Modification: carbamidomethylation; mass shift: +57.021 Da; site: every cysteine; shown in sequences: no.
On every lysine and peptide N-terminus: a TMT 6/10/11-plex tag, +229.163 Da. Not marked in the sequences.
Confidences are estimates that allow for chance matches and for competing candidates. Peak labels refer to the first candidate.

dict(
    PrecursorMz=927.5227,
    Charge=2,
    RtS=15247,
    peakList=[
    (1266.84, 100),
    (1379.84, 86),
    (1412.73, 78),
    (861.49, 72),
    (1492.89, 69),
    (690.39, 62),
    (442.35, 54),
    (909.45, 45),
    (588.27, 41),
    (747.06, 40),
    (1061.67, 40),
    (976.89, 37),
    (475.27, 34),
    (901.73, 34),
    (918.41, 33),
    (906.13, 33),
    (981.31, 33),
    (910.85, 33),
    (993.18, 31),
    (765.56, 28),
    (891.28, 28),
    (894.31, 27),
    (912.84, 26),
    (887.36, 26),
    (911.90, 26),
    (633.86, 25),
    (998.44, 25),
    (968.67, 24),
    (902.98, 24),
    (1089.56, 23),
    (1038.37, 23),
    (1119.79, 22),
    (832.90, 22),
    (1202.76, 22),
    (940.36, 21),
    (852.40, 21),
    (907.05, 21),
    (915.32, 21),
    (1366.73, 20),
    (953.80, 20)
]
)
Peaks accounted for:
* 475.27 = y5
* 588.27 = y6
* 1089.56 = y11
* 1202.76 = y12
* 1412.73 = y14
* 442.35 = b2
* 765.56 = b5
* 1266.84 = b10
* 1379.84 = b11
* 1492.89 = b12
* 918.41 = precursor-18^2
Peptide: LVPLLDTGDIIIDGGN [0.99]
Formula: C80[13C]4H141N18[15N]O27; Calculated mass: 1853.0349 Da; Bond coverage: 6 of 15; Termini: one end was not made by the enzyme; Stretches of unproven order: L1-V2, P3-L4, D6-I10, D13-N16

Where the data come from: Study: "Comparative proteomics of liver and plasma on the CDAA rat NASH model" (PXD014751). Biological source: Rattus norvegicus. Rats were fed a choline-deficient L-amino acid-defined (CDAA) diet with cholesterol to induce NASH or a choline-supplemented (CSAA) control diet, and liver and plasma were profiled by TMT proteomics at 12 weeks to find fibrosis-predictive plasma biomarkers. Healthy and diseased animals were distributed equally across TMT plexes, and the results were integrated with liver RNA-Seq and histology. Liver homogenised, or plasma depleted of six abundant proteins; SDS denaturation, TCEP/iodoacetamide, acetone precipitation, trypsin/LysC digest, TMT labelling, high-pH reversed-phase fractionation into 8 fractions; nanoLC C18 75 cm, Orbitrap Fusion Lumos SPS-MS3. The sample: strain: Han Wistar (RjHan:WI); time: 12 weeks on diet; diet: CDAA and CSAA animals mixed in one TMT plex. Proteins were proteolysed with trypsin. Instrument: Orbitrap Fusion Lumos; fragmentation: CID. Fragment tolerance: 0.5 m/z.